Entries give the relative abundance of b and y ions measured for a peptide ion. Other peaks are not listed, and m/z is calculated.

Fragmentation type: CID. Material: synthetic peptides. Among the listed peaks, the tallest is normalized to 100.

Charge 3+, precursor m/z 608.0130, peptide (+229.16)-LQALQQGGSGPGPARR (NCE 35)
175.1190 6 y1
201.6322 2 y3++
250.1586 2 y4++
278.6693 1 y5++
327.1957 17 y6++
331.2201 3 y2
343.2543 32 b1
355.7065 20 y7++
399.2225 10 y8++
402.2572 3 y3
427.7332 15 y9++
471.3128 37 b2
499.3099 7 y4
520.2732 9 y11++
542.3500 100 b3
556.3314 9 y5
584.3025 30 y12++
640.8445 13 y13++
653.3842 22 y6
655.4340 83 b4
676.3631 51 y14++
710.4056 16 y7
740.3924 79 y15++
783.4926 55 b5
797.4377 39 y8
824.4600 62 b15++
854.4591 3 y9
911.5512 19 b6
968.5726 9 b7
1025.5941 7 b8
1039.5392 2 y11
1112.6261 6 b9
1169.6476 13 b10
1323.7218 6 b12
1491.8118 3 b14

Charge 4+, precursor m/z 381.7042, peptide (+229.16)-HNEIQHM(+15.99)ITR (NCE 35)
175.1190 4 y1
184.1182 8 b1++
241.1397 21 b2++
268.6467 25 y4++
276.1666 17 y2
305.6609 62 b3++
337.1761 12 y5++
348.5149 4 y8+++
362.2030 100 b4++
367.2291 38 b1
389.2507 29 y3
401.2054 12 y6++
426.2323 25 b5++
457.7475 46 y7++
481.2720 17 b2
494.7617 46 b6++
522.2687 12 y8++
536.2861 21 y4
579.2902 8 y9++
610.3146 4 b3
851.4573 8 b5

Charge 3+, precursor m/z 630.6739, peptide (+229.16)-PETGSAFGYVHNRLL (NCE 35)
327.2230 30 b1
376.2323 11 y6++
401.2871 9 y3
456.2656 8 b2
457.7640 23 y7++
486.2747 24 y8++
515.3300 55 y4
557.3132 13 b3
559.8089 10 y9++
595.3275 11 y10++
614.3347 11 b4
638.8435 2 y11++
652.3889 100 y5
667.3542 1 y12++
688.3458 28 b11++
701.3668 14 b5
717.8781 9 y13++
745.3673 18 b12++
751.4573 37 y6
772.4039 67 b6
782.3994 7 y14++
823.4178 10 b13++
879.9599 8 b14++
914.5207 10 y7
919.4723 21 b7
971.5421 26 y8
976.4937 48 b8
1118.6106 5 y9
1139.5570 17 b9
1238.6255 14 b10

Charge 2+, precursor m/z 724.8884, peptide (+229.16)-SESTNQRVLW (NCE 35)
205.0972 2 y1
317.2022 8 b1
318.1812 6 y2
408.2298 1 y6++
417.2496 2 y3
446.2448 25 b2
458.7536 1 y7++
516.7672 79 b7++
533.2769 8 b3
566.3014 41 b8++
566.7909 6 y9++
573.3508 12 y4
622.8434 100 b9++
634.3245 14 b4
701.4093 18 y5
748.3675 20 b5
815.4523 6 y6
876.4260 12 b6
916.4999 9 y7
1003.5320 38 y8
1032.5271 2 b7
1131.5956 3 b8
1132.5746 11 y9
1244.6797 3 b9

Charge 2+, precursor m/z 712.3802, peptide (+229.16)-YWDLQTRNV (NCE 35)
365.7140 4 y6++
393.2336 9 b1
489.2780 3 y4
579.3129 7 b2
596.8193 17 b7++
617.3365 14 y5
653.8407 35 b8++
694.3398 100 b3
730.4206 94 y6
807.4238 8 b4
845.4476 7 y7
935.4824 12 b5
1031.5269 15 y8
1036.5302 3 b6

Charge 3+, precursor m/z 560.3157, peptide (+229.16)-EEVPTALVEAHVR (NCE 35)
175.1190 4 y1
206.1268 1 y3++
241.6453 1 y4++
274.1874 10 y2
306.1666 1 y5++
355.7008 21 y6++
359.2128 1 b1
411.2463 28 y3
412.2429 18 y7++
447.7614 11 y8++
482.2834 46 y4
488.2554 7 b2
498.2853 1 y9++
546.8116 13 y10++
587.3238 34 b3
596.3458 1 y11++
611.3260 100 y5
660.8671 35 y12++
684.3766 2 b4
703.3799 19 b11++
710.3944 74 y6
752.9141 36 b12++
785.4243 16 b5
823.4785 16 y7
856.4614 58 b6
894.5156 7 y8
969.5454 27 b7
995.5632 4 y9
1068.6139 2 b8
1268.6936 1 b10

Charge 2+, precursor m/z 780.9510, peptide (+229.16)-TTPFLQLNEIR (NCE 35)
288.2030 73 y2
331.2179 67 b1
386.7192 7 y6++
417.2456 17 y3
432.2656 97 b2
516.7955 10 y8++
529.3184 13 b3
531.2885 27 y4
565.3218 7 y9++
615.8457 7 y10++
644.3726 23 y5
676.3867 63 b4
772.4312 73 y6
789.4708 30 b5
885.5153 17 y7
917.5294 50 b6
1030.6134 23 b7
1032.5836 37 y8
1129.6365 100 y9
1144.6564 13 b8
1230.6841 37 y10
1273.6990 33 b9
1386.7831 13 b10

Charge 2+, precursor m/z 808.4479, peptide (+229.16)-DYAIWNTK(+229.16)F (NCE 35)
345.1971 59 b1
508.2605 28 b2
523.3442 24 y2
579.2976 66 b3
624.3918 21 y3
692.3817 62 b4
725.9084 100 b8++
738.4348 38 y4
878.4610 17 b5
924.5141 79 y5
992.5039 14 b6
1037.5981 34 y6
1093.5516 10 b7
1108.6353 28 y7
1271.6986 69 y8

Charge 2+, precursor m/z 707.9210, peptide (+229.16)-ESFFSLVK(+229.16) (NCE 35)
359.2128 36 b1
376.2757 100 y1
446.2448 31 b2
475.3441 50 y2
485.3022 2 y6++
528.8182 8 y7++
588.4282 35 y3
593.3132 42 b3
675.4603 70 y4
740.3817 39 b4
822.5287 50 y5
827.4137 36 b5
940.4977 46 b6
969.5970 28 y6
1039.5662 53 b7
1056.6292 51 y7

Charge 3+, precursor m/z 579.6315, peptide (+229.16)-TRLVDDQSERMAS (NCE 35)
244.1631 5 b2++
300.7052 2 b3++
331.2179 1 b1
350.2394 4 b4++
407.7528 82 b5++
464.2286 12 y4
465.2663 100 b6++
487.3190 1 b2
529.2956 9 b7++
569.2457 1 y10++
572.8116 1 b8++
593.2712 2 y5
637.3329 15 b9++
680.3032 8 y6
699.4715 1 b4
703.8383 2 y12++
715.3835 2 b10++
780.9037 2 b11++
808.3618 47 y7
814.4984 1 b5
816.4223 2 b12++
923.3887 23 y8
929.5254 2 b6
1038.4156 2 y9

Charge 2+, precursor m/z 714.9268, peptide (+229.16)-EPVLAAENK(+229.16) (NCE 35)
359.2128 40 b1
376.2757 9 y1
456.2656 3 b2
490.3187 16 y2
535.8240 7 y8++
555.3340 8 b3
619.3613 9 y3
668.4180 18 b4
690.3984 16 y4
739.4551 10 b5
761.4355 24 y5
810.4922 7 b6
874.5195 14 y6
939.5349 12 b7
973.5880 2 y7
1053.5778 9 b8
1070.6407 100 y8